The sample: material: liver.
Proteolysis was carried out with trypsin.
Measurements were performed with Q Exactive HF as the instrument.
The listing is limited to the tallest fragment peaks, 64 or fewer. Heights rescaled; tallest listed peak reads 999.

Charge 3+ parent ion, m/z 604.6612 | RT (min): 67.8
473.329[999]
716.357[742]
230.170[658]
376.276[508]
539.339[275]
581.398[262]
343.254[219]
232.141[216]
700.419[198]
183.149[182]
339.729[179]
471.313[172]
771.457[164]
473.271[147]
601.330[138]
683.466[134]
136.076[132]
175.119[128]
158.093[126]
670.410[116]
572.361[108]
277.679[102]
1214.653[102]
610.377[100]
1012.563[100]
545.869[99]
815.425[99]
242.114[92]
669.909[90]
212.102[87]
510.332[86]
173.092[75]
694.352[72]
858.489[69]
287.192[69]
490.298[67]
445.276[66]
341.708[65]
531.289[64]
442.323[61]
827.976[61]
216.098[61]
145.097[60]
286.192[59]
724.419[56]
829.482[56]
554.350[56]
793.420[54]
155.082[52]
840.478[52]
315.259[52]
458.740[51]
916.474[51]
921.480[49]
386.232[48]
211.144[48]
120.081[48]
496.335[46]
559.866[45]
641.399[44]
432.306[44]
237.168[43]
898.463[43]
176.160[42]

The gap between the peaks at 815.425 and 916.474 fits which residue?
The residue matching the gap of 101.049 is threonine (T), residue mass 101.048.

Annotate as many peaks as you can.
b4 (716.357) | whole tag (230.170) | y1 (376.276) | y2 (539.339) | b2 (473.271) | b3 (601.330) | imm Y (136.076) | y3 (610.377) | b5 (815.425) | b1 (287.192) | a2 (445.276) | y4 (724.419) | b6 (916.474) | b6-H2O (898.463)

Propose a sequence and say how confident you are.
[+229.1629]-GWQDVTATNAYK[+229.1629] - high, 99%

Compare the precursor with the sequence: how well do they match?
The error is -0.1 ppm relative to the theoretical m/z of 604.6613.

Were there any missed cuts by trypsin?
It has none.

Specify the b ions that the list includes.
b1, b2, b3, b4, b5 and b6.

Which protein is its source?
Tumor protein D52 (Tpd52, Q62393), residues 125 to 136.